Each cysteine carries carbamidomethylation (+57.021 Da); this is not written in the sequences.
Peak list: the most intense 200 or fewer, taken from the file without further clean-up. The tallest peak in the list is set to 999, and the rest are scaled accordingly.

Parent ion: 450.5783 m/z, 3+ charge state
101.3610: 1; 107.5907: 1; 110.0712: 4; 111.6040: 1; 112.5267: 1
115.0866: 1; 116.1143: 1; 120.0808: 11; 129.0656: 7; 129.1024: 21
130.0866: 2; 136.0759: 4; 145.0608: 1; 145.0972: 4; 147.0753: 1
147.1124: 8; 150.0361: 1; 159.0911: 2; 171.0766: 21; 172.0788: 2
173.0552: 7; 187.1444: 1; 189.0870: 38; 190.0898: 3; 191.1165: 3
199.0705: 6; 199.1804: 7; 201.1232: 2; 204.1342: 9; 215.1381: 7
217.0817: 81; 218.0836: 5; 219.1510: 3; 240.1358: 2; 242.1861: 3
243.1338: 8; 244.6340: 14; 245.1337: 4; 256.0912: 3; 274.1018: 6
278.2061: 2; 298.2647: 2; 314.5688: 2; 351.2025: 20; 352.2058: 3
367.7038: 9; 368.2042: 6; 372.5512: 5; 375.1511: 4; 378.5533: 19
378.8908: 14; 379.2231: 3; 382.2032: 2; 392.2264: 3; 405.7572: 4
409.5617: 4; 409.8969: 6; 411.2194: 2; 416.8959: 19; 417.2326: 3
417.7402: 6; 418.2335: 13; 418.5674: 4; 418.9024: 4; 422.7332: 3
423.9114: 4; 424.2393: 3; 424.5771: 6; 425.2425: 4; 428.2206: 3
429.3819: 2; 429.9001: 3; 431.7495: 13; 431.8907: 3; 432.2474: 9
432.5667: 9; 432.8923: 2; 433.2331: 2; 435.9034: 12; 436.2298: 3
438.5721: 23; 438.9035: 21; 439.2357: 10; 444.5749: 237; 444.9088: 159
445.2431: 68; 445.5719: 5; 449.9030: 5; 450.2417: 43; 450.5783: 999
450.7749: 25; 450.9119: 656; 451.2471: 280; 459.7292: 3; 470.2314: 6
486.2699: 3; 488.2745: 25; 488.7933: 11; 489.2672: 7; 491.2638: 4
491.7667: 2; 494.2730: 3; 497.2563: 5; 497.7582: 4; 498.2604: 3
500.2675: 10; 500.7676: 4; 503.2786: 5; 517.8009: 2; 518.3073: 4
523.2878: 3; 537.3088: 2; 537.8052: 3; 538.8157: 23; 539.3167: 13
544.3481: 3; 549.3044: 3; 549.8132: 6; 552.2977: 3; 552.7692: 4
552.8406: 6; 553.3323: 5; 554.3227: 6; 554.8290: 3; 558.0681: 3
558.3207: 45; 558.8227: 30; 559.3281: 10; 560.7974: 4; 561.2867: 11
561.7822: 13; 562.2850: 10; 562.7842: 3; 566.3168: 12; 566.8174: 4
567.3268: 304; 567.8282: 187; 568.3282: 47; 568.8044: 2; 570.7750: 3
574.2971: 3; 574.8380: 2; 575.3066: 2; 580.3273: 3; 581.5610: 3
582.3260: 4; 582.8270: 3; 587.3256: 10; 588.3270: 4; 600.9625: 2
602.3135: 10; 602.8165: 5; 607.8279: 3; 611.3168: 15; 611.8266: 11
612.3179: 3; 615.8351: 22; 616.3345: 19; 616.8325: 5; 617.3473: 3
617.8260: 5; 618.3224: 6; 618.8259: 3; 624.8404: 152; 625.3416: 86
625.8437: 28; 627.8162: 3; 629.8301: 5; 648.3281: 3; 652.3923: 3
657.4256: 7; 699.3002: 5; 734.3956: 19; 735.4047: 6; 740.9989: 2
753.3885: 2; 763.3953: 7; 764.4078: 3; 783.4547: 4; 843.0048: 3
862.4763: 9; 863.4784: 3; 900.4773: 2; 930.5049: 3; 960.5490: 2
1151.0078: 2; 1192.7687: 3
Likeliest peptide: TDGTLKFVHFGK
P(correct): 0.99
Not ruled out: n/a
Modified residues: none
Monoisotopic mass: 1348.7139 Da
Precursor error: -0.6 ppm
Explained peaks: y1 = 147.1124 | y2 = 204.1342 | y3 = 351.2025 | y4^2 = 244.6340 | y5 = 587.3256 | y6 = 734.3956 | y6^2 = 367.7038 | y7^2 = 431.7495 | y9^2 = 538.8157 | y10^2 = 567.3268 | y10^3 = 378.5533 | y11^2 = 624.8404 | y11^3 = 416.8959 | b2 = 217.0817 | b3 = 274.1018 | b4 = 375.1511 | b7 = 763.3953 | b7^2 = 382.2032 | b8 = 862.4763 | b9^2 = 500.2675 | b11^2 = 602.3135 | y1-18 = 129.1024 | y1-17 = 130.0866 | y10-18^2 = 558.3207 | y11-18^2 = 615.8351 | b2-18 = 199.0705 | b3-18 = 256.0912 | b8-18^2 = 422.7332 | b9-18^2 = 491.2638 | a2 = 189.0870 | a7 = 735.4047 | prec-18^3 = 444.5749 | prec^3 = 450.5783 | int DG-28 = 145.0608 | int DG = 173.0552 | int TL-28 = 187.1444 | int TL = 215.1381 | int LK = 242.1861 | immonium H = 110.0712 | immonium F = 120.0808 | a2+i = 190.0898 | b2+i = 218.0836 | y4^2+i = 245.1337 | y3+i = 352.2058 | y6^2+i = 368.2042 | y10^3+i = 378.8908 | y10^3+2i = 379.2231 | y11^3+i = 417.2326 | y7^2+i = 432.2474 | prec-18^3+i = 444.9088 | prec-18^3+2i = 445.2431 | prec^3+i = 450.9119 | prec^3+2i = 451.2471 | b9-18^2+i = 491.7667 | b9^2+i = 500.7676 | y9^2+i = 539.3167 | y10-18^2+i = 558.8227 | y10-18^2+2i = 559.3281 | y10^2+i = 567.8282 | y10^2+2i = 568.3282 | y5+i = 588.3270 | b11^2+i = 602.8165 | y11-18^2+i = 616.3345 | y11-18^2+2i = 616.8325 | y11^2+i = 625.3416 | y11^2+2i = 625.8437 | b8+i = 863.4784

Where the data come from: Precursors were fragmented using HCD. Source: synthetic peptides.